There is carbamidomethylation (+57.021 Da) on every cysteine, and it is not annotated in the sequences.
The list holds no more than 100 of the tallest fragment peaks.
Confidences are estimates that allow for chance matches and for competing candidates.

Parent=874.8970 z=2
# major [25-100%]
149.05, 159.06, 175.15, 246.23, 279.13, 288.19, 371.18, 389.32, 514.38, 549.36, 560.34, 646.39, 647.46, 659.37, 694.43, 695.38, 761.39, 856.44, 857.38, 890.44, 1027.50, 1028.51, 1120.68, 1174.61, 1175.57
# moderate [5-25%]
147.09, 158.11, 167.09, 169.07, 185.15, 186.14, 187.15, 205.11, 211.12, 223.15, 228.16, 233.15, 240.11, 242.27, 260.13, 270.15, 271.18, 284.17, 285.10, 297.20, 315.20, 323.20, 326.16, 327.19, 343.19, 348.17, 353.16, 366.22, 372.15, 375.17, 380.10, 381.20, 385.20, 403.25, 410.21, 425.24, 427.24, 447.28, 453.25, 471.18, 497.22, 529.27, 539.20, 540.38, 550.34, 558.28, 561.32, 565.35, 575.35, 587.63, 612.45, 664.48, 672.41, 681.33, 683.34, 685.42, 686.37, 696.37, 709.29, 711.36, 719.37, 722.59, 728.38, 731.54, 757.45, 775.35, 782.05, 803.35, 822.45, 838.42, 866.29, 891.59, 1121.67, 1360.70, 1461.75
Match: WTTWFHEDAQSNAR
Assignment confidence: 99%
Elemental formula: C78H105N23O24 | Theoretical neutral mass: 1747.7703 Da | Error: +5.2 ppm | Explained intensity: 40% | Cleavages seen: 11 of 13 | Observed mass: 1747.779 Da | Order not fixed by the main ion series: A9-Q10, S11-N12
Peak assignments: 158.11 = y1-17, 175.15 = y1, 228.16 = y2-18, 246.23 = y2, 260.13 = a2, 270.15 = b2-18, 288.19 = b2, 343.19 = y3-17, 371.18 = b3-18, 372.15 = b3-18 13C, 381.20 = y7^2+, 389.32 = b3, 447.28 = y4, 514.38 = y9^2+, 558.28 = y5-17 or b4-17, 575.35 = y5 or b4, 646.39 = y6, 647.46 = y6 13C, 694.43 = a5, 731.54 = y12^2+, 761.39 = y7, 782.05 = y13^2+, 890.44 = y8, 891.59 = y8 13C, 1027.50 = y9, 1028.51 = y9 13C, 1174.61 = y10, 1175.57 = y10 13C, 1360.70 = y11, 1461.75 = y12

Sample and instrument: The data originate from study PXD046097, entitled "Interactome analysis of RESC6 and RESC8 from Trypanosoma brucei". Sample species: Trypanosoma brucei. Digest: trypsin. The instrument was Orbitrap Fusion Lumos, and the fragmentation method was HCD. MS2 resolution: low (0.5 m/z tolerance).